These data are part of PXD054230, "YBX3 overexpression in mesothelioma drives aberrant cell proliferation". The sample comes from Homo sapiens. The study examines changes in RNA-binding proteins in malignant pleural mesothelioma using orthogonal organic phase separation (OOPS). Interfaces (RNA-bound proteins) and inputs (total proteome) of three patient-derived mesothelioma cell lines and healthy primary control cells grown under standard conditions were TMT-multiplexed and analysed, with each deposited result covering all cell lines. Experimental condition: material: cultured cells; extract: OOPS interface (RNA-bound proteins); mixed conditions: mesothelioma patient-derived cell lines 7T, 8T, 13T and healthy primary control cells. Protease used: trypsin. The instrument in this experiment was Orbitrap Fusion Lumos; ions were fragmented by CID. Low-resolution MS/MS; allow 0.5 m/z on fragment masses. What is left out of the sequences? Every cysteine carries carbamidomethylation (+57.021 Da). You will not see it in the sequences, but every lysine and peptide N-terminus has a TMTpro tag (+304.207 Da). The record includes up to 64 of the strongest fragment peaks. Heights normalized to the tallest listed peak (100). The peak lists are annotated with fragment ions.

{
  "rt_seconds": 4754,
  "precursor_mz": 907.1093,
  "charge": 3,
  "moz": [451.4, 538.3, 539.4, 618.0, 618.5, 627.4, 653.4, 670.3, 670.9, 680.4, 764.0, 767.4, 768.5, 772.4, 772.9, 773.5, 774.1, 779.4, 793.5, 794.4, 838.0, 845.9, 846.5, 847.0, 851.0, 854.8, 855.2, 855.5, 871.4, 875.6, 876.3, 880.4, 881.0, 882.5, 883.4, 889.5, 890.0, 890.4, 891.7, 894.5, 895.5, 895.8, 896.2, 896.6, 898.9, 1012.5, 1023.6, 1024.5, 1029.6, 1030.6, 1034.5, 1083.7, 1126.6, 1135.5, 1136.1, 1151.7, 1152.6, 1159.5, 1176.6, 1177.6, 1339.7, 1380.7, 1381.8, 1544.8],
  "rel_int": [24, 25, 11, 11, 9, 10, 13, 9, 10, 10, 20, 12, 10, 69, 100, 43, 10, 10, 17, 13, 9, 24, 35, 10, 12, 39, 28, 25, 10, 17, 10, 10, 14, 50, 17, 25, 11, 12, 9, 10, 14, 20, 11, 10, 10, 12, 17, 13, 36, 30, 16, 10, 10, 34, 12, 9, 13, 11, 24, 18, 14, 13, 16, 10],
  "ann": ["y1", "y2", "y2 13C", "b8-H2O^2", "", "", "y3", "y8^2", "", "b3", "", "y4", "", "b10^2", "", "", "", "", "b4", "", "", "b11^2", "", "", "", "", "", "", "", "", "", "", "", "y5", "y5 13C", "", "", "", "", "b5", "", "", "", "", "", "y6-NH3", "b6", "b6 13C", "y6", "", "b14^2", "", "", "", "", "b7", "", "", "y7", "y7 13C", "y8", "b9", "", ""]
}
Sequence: QSCITEQTQYFFDNDSK
Probability: 0.99
Not ruled out: none close
Calculated monoisotopic mass: 2718.3092 Da
Bonds covered: 13 of 16
From protein: Voltage-dependent calcium channel subunit alpha-2/delta-1 (CACNA2D1, P54289)
Taxon: Homo sapiens
Residues the ladder does not order: Q1-C3, T8-Q9